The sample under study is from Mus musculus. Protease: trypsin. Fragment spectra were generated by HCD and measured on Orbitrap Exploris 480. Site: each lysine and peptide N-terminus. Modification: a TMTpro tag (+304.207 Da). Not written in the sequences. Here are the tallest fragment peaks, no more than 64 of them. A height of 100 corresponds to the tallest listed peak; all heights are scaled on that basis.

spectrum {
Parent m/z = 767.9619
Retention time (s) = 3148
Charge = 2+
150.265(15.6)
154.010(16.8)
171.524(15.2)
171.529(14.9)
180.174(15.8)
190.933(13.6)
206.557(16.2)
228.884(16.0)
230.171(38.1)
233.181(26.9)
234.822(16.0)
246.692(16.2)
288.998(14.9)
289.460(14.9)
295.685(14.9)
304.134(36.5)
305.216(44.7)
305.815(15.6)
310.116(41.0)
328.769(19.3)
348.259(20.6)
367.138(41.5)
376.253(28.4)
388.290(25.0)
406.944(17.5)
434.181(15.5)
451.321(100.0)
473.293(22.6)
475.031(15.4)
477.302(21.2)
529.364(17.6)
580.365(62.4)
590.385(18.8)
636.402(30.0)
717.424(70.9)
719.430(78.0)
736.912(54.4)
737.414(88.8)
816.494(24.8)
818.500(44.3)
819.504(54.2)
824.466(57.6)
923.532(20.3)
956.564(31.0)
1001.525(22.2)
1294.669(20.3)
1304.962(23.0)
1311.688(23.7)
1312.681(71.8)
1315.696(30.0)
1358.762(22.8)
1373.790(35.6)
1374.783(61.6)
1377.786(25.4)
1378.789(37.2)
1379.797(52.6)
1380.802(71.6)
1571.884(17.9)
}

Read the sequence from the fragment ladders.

The 2+ precursor ion, m/z 767.9619, has neutral mass 1533.909 Da.

In the y series, reading runs from the C-terminus and begins at water plus a proton (19.018):
y1 451.321: +432.303 = K(+304.21)
y2 580.365: +129.044 = E
y3 717.424: +137.059 = H
y4 816.494: +99.070 = V
Intact peptide (MH+) less the final y ion: 718.42 = a gap of unknown composition

b series | from N-terminus | start H+ (1.007):
b1 376.253: +375.246 = A with the terminal +304.21
b2 477.302: +101.049 = T
b3 590.385: +113.083 = L/I
b4 719.430: +129.045 = E
b5 818.500: +99.070 = V
MH+ - H2O - last b ion: 698.41 = a gap of unknown composition

The peptide assignment is ATIEVHEK, for which the calculated mass is 1533.901 Da. The masses do not tell L from I, so that choice is not read from the ladders.

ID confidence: confident
Labelled peaks: 305.216 = tag ion; 348.259 = a1; 376.253 = b1; 451.321 = y1; 477.302 = b2; 580.365 = y2; 590.385 = b3; 717.424 = y3; 719.430 = b4; 816.494 = y4; 818.500 = b5